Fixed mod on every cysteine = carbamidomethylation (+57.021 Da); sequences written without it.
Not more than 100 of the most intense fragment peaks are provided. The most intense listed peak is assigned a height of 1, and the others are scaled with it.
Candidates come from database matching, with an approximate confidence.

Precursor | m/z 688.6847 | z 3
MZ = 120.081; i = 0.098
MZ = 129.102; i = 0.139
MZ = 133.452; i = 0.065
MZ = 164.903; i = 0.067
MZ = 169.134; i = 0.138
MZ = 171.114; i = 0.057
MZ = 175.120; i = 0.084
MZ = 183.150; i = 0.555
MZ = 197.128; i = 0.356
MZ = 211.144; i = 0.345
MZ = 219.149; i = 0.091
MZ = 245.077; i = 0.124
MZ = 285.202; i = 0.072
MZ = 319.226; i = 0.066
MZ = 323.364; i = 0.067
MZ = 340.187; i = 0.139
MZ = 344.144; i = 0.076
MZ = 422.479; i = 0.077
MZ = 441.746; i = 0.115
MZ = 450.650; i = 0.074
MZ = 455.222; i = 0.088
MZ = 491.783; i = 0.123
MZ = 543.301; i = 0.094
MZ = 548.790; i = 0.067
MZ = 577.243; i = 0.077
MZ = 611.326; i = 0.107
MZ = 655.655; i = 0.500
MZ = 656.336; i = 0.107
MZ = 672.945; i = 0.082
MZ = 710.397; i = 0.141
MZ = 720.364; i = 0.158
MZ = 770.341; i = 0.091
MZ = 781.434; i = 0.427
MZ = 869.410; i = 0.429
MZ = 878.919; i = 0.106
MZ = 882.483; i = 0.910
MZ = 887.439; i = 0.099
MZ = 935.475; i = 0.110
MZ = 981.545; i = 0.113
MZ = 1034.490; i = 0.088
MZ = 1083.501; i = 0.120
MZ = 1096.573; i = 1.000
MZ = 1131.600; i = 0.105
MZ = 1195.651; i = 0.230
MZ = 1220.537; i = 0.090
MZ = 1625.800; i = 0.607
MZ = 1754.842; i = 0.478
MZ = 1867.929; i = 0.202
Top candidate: VPIEWDEVDVTAVRGPD(-18.01)GK (good, 85%)
Elemental formula: C92H142N24O30; Mass error: -0.0 ppm; Precursor neutral mass: 2063.032 Da
Fragment assignments: 1096.573 y11 | 882.483 y9 | 1625.800 y15 | 183.150 PI-28 internal | 1754.842 y16 | 869.410 b7 | 781.434 y8 | 197.128 b2 | 211.144 PI internal | 1195.651 y12 | 1867.929 y17 | 720.364 y14^2 | 710.397 y7 | 340.187 PIE internal | 129.102 y1-18 | 169.134 a2 | 245.077 DE internal | 1083.501 b9 | 441.746 y9^2 | 981.545 y10 | 611.326 y6 | 770.341 PIEWDE internal | 455.222 y5 | 344.144 DEV internal | 548.790 y11^2 | 171.114 AV internal

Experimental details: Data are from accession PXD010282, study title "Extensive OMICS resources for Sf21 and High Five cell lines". The study covers Spodoptera frugiperda and Trichoplusia ni. Experimental condition: strain: High Five; material: cells; extract: tryptic peptides, high pH reversed-phase prefractionated; method: MaxQuant Andromeda peak list, HCD FTMS. Digestion protease: trypsin. Processing: isotope clusters collapsed and converted to charge 1; other peaks left as measured.